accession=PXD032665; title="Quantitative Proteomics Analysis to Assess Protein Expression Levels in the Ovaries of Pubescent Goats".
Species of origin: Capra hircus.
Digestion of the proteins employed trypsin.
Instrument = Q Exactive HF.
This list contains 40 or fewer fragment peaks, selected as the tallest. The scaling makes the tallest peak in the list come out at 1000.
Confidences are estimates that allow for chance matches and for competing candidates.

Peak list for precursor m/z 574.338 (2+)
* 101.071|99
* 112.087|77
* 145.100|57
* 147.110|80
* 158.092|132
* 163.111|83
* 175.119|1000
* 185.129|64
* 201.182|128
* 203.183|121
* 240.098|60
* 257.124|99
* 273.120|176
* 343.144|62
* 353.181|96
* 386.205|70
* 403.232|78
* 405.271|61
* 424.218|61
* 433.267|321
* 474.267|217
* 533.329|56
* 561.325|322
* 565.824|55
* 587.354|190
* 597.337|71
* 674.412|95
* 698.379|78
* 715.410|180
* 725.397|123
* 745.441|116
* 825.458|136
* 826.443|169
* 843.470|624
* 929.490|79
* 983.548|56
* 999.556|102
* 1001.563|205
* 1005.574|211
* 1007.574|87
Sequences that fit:
* (itraq8)-QQIALDR: good
Mods: an iTRAQ 8-plex tag on the N-terminus; Formula: C42[13C]7H86N15[15N]O15; Calculated mass: 1146.6664 Da; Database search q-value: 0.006; Neutral mass: 1146.661 Da
Fragment ions: 101.071 is immonium Q, 112.087 is immonium R-NH3, 158.092 is y1-NH3, 175.119 is y1, 185.129 is internal-IA, 273.120 is y2-NH3, 386.205 is y3-NH3, 403.232 is y3, 405.271 is a1, 433.267 is b1, 474.267 is y4, 533.329 is a2, 561.325 is b2, 565.824 is precursor-NH3^2, 587.354 is y5, 674.412 is b3, 698.379 is y6-NH3, 715.410 is y6, 745.441 is b4